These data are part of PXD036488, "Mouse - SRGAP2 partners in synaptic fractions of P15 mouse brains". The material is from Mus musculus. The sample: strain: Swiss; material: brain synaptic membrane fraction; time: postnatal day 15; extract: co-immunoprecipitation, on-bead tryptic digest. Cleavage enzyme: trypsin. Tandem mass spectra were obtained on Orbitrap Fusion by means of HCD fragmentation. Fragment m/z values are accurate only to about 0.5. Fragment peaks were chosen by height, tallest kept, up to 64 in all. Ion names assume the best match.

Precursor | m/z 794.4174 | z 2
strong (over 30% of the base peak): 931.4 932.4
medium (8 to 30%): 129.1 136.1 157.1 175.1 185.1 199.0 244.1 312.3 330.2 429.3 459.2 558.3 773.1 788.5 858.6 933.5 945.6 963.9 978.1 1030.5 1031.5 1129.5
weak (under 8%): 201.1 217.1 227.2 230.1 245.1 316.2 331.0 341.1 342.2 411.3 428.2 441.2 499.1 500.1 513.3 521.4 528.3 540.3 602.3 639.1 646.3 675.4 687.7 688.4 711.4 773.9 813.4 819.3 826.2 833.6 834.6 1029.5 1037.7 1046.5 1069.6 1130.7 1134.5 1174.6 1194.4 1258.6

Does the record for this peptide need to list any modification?
No, none to report.

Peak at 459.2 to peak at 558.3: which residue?
The difference is 99.1, which corresponds to valine (V), residue mass 99.1.

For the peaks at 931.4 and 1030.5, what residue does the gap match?
The distance between the peaks is 99.1, which fits the residue mass of valine (V), 99.1.

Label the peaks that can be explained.
y1-H2O at 157.1 | y1 at 175.1 | b2-H2O at 199.0 | b2 at 217.1 | b3-H2O at 312.3 | b3 at 330.2 | b4-H2O at 441.2 | b4 at 459.2 | b5-H2O at 540.3 | b5 at 558.3 | y6 at 646.3 | a8 at 813.4 | y9 at 931.4 | y9 isotope at 932.4 | b10 at 1029.5 | y10 at 1030.5 | y10 isotope at 1031.5 | y11 at 1129.5 | y11 isotope at 1130.7 | y12 at 1258.6

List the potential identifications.
ESLEVVPSTSPTSVR
Probability: 99%
Could also be: nothing close

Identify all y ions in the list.
y1, y6, y9, y10, y11 and y12.

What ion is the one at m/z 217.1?
The peak at m/z 217.1 is the ion b2, which here means the first 2 residues (ES), charge 1+.

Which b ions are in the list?
b2, b3, b4, b5 and b10.